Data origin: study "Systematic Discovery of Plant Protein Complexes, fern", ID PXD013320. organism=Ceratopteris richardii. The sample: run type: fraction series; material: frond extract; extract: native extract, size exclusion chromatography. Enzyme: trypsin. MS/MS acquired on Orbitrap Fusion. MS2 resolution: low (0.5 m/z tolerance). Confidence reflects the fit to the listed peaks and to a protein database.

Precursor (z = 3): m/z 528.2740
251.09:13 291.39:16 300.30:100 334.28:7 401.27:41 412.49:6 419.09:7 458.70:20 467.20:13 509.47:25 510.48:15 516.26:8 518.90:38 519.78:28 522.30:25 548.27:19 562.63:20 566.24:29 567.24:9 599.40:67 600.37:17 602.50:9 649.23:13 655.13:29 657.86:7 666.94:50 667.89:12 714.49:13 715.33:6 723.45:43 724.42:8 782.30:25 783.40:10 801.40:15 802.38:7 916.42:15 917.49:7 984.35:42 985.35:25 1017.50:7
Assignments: y(5) at 599.40; y(5)^2 at 300.30; y(7) +SD at 801.40; y(7)^2 at 401.27; y(8) +D at 916.42; y(8)^2 at 458.70; y(9) +T at 1017.50; y(9)^2 at 509.47; y(11)^2 +SV at 602.50; y(12)^2 +E at 666.94; y(13)^2 +L at 723.45; b(2) +HL at 251.09; b(4) +ES at 467.20; b(5) +V at 566.24; b(7) +TD at 782.30; b(9) +SD at 984.35; b(12)^2 +PNL at 655.13; y(12)-18^2 at 657.86; b(5)-18 at 548.27; b(6)-18 at 649.23; y(6) or y(13)-18^2 at 714.49; prec-18^3 at 522.30; b(5) isotope at 567.24; y(5) isotope at 600.37; b(7) isotope at 783.40; y(7) isotope at 802.38; y(8) isotope at 917.49; b(9) isotope at 985.35
Hits:
1. HLESVTDSDPNLKK [confident]
PTMs: none
Monoisotopic mass: 1581.7999 Da
Protein: phosphoglucomutase (alpha-D-glucose-1,6-bisphosphate-dependent) (KP509_39G013100, A0A8T2PY76)
Residues: 533-546
Neutral mass: 1581.800 Da